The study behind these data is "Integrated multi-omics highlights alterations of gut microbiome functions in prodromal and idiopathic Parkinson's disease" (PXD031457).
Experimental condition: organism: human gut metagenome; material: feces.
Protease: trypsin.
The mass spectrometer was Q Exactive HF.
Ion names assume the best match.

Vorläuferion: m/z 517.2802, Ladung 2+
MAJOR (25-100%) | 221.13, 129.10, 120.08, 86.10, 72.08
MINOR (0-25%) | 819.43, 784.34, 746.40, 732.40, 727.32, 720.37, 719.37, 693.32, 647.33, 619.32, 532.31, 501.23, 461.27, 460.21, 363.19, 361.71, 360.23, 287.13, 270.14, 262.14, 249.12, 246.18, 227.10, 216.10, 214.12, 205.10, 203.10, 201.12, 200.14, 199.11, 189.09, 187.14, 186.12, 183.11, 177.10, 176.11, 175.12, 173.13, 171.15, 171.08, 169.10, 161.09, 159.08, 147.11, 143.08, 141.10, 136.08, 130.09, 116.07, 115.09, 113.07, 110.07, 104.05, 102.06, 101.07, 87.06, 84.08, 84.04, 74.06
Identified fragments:
147.11	y1
246.18	y2
360.23	y3
461.27	y4
532.31	y5
647.33	y6
746.40	y7
189.09	b2
129.10	y1-18
130.09	y1-17
171.08	b2-18
270.14	b3-18
161.09	a2
287.13	internal ATN
72.08	imm(V)
74.06	imm(T)
84.08	imm(K-17)
87.06	imm(N)
Putative peptide: STVVDATNVK
Confidence: 99%
Mods: none | Chemical formula: C43H76N12O17 | Monoisotopic mass: 1032.5451 Da | Precursor error: +0.7 ppm | Matched intensity: 37% | Order not fixed by the main ion series: S1-T2